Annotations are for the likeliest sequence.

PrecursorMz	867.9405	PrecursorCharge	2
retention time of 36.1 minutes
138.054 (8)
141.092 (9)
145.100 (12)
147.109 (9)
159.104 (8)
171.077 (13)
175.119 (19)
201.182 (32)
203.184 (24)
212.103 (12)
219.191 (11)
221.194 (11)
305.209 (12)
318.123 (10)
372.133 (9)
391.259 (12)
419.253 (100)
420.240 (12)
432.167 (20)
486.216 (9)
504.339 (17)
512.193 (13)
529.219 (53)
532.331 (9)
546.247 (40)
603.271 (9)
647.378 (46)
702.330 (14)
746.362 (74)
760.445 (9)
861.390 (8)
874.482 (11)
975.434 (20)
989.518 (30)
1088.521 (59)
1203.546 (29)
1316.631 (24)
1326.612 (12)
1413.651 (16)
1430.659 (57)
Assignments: 175.119 -> y1, 212.103 -> int PN, 318.123 -> y2-NH3, 372.133 -> int PNC(+57.02), 391.259 -> a1, 419.253 -> b1, 432.167 -> y3-NH3, 504.339 -> a2, 529.219 -> y4-NH3, 532.331 -> b2, 546.247 -> y4, 647.378 -> b3, 746.362 -> y6, 760.445 -> b4, 861.390 -> y7, 874.482 -> b5, 975.434 -> y8, 989.518 -> b6, 1088.521 -> y9, 1203.546 -> y10, 1316.631 -> y11
Peptide candidates:
#1 (+304.21)-NIDINDVTPNC(+57.02)R 0.99
PTMs: an iTRAQ 8-plex tag on the N-terminus and carbamidomethylation on C11
Elemental formula: C64[13C]7H119N22[15N]O25S
Calculated monoisotopic mass: 1733.8673 Da
Error: -0.5 ppm
Matched intensity: 68%
Backbone bonds with an ion: 8 of 11
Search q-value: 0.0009
Protein's organism: Capra hircus
Observed mass: 1733.866 Da
Residues whose order the peaks leave open: V7-T8, P9-C11

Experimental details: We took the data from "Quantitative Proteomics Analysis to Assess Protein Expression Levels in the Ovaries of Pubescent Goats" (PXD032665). Biological source: Capra hircus. Conditions of this sample: strain: Anhui white goat; material: ovary; itraq mix: prepubertal and pubertal ovaries. The sample was digested using trypsin. What were the spectra measured on? Q Exactive HF.